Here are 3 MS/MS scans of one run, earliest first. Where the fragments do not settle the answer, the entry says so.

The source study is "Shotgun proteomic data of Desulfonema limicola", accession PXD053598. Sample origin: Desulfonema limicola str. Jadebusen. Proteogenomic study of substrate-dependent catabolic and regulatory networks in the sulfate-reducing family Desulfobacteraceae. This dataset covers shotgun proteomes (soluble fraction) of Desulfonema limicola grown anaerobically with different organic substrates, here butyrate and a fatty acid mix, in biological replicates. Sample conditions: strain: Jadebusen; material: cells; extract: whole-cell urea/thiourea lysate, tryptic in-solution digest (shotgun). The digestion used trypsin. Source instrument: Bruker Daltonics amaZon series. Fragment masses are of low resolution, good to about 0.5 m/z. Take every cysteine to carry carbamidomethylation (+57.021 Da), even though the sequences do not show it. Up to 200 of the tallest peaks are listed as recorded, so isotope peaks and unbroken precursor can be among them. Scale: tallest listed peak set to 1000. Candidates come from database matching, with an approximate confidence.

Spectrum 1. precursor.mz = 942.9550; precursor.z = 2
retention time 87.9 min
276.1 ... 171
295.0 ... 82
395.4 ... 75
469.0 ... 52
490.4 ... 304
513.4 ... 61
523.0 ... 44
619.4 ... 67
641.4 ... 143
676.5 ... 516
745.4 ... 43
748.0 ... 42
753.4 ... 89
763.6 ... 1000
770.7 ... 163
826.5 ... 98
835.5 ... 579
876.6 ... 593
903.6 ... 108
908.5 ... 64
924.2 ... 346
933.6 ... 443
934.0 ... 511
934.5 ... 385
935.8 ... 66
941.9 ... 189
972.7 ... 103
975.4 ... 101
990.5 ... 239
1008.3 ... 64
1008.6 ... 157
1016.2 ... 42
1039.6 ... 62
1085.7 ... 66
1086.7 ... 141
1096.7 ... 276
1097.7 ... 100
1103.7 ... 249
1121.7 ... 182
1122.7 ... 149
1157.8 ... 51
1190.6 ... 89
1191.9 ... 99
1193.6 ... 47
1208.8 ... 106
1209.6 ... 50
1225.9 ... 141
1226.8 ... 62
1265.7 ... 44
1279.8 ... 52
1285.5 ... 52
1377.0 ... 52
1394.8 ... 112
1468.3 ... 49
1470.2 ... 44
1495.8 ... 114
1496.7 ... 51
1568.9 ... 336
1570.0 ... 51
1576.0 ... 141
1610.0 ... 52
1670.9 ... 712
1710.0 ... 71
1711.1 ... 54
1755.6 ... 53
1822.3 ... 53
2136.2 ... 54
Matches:
#1 TLTTNQEGYISGETLTR via the M+1 peak [high, 90%]
Backbone bonds with an ion: 12 of 16
Organism: Desulfonema limicola
Peak annotations: y4 = 490.4, b5-H2O = 513.4, y5 = 619.4, b6-H2O = 641.4, y6 = 676.5, y7-H2O = 745.4, y7 = 763.6, y15-H2O²⁺ = 826.5, y15²⁺ = 835.5, y8 = 876.6, p-H2O²⁺ = 933.6, b9-H2O = 990.5, b9 = 1008.6, y9 = 1039.6, y10 = 1096.7, y10 M+1 = 1097.7, b10-H2O = 1103.7, b10 = 1121.7, b10 M+1 = 1122.7, b11-H2O = 1190.6, y11 = 1225.9, y11 M+1 = 1226.8, b12 = 1265.7, b13 = 1394.8, b14 = 1495.8, b14 M+1 = 1496.7, y14 = 1568.9, y14 M+1 = 1570.0, b16 = 1710.0, b16 M+1 = 1711.1

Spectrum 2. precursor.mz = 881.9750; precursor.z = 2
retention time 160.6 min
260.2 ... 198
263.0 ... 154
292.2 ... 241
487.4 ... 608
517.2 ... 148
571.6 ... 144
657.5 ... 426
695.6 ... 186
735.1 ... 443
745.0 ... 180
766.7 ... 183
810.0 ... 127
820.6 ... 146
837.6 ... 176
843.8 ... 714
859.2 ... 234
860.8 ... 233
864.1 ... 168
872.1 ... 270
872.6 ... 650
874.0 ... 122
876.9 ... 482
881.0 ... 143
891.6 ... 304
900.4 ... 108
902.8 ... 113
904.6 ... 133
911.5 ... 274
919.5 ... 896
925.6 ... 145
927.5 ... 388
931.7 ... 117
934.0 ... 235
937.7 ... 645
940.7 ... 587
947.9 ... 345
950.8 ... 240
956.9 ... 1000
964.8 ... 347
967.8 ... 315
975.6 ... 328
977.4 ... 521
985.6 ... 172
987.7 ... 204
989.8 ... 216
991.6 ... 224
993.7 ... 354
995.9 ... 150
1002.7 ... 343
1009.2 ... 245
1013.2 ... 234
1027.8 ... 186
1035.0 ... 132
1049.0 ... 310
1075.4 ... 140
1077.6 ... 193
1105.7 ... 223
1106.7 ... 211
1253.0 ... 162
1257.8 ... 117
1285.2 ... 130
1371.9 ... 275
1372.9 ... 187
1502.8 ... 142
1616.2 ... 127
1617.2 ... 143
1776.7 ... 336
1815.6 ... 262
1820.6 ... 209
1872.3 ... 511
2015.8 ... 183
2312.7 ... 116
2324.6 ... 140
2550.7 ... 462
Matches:
#1 YAGVSQEALWGIGGILK via the M+1 peak [very high, 99%]
Backbone bonds with an ion: 8 of 16
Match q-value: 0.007
Organism: Desulfonema limicola
Peak annotations: y2 = 260.2, b3 = 292.2, y5 = 487.4, y7 = 657.5, y8 = 843.8, p-H2O²⁺ = 872.6, b9 = 919.5, y9 = 956.9, y10 = 1027.8, a10 = 1077.6, b10 = 1105.7, b12-H2O = 1257.8, y13 = 1371.9, y13 M+1 = 1372.9, b15 = 1502.8

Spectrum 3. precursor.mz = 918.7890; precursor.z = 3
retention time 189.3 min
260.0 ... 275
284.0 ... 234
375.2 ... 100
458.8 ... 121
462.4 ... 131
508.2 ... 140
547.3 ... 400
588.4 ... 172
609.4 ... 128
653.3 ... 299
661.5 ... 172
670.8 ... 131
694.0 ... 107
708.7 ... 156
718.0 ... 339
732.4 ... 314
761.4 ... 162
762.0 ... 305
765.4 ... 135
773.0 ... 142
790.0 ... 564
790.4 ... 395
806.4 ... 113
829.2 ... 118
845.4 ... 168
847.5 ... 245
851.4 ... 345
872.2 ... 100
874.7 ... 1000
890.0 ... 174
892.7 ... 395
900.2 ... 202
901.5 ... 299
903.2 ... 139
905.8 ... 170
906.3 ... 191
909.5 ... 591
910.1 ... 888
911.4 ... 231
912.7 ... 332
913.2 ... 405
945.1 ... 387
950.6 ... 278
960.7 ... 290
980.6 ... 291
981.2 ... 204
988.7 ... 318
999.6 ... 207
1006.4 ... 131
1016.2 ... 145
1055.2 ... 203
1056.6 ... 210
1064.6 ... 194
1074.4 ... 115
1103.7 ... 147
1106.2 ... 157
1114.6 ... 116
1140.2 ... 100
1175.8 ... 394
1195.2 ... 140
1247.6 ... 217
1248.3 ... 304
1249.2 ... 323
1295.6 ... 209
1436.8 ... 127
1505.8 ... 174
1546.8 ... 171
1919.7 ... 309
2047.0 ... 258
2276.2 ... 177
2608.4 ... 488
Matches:
#1 MKHETPLLNQLESGPWPSFVSDLK via the M+1 peak [moderate, 80%]
#2 MKHETPLLN[Deamidated]QLESGPWPSFVSDLK [very low, 5%]
Organism: Desulfonema limicola
Peak annotations for the first candidate: y3 = 375.2, y4 = 462.4, b13³⁺ or b4-H2O = 508.2, b5-H2O = 609.4, y6 = 708.7, b12²⁺ = 718.0, b13²⁺ = 761.4, b14²⁺ = 790.0, y15²⁺ = 845.4, y8 = 892.7, p-H2O³⁺ = 912.7, b8 = 950.6, y19-H2O²⁺ = 1055.2, y20²⁺ = 1114.6, y10 = 1175.8, y22²⁺ or b22²⁺ = 1247.6